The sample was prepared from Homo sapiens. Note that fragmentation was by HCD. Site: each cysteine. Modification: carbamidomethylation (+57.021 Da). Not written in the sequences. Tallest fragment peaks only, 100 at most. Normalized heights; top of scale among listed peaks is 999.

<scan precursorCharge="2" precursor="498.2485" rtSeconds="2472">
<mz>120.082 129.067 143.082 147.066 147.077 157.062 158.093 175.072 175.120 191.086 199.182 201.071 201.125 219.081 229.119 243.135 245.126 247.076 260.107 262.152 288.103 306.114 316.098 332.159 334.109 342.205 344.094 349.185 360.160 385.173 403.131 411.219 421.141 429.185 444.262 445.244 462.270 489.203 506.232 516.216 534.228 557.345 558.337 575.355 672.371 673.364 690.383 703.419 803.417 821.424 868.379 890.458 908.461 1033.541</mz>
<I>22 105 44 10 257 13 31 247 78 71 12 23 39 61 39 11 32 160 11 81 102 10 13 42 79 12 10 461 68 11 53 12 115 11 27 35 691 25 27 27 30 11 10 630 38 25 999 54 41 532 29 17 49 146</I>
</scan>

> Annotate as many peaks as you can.
147.077 a2
157.062 b2-H2O
158.093 y1-NH3
175.072 b2
175.120 y1
191.086 int(SM-CO)
201.071 int(SM-H2O)
201.125 int(LS)
219.081 int(SM)
229.119 int(DL)
245.126 y2-NH3
247.076 int(MD)
262.152 y2
288.103 b3-H2O
306.114 b3
316.098 int(SMD-H2O)
332.159 y3-NH3
334.109 int(SMD)
342.205 int(DLL)
349.185 y3
360.160 int(MDL)
403.131 b4-H2O
411.219 y7(2+)
421.141 b4
444.262 y4-H2O
445.244 y4-NH3
462.270 y4
506.232 a5
516.216 b5-H2O
534.228 b5
557.345 y5-H2O
575.355 y5
672.371 y6-H2O
690.383 y6
803.417 y7-H2O
821.424 y7
908.461 y8

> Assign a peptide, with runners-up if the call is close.
SSMDLLSSR 0.99

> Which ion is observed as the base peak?
The peak at m/z 690.383 belongs to y6, i.e. the last 6 residues (DLLSSR), charge 1+.

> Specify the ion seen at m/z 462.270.
m/z 462.270 is labelled y4, which refers to the last 4 residues (LSSR), charge 1+.

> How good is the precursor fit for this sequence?
The mass error is +7.1 ppm, as the calculated m/z is 498.2449.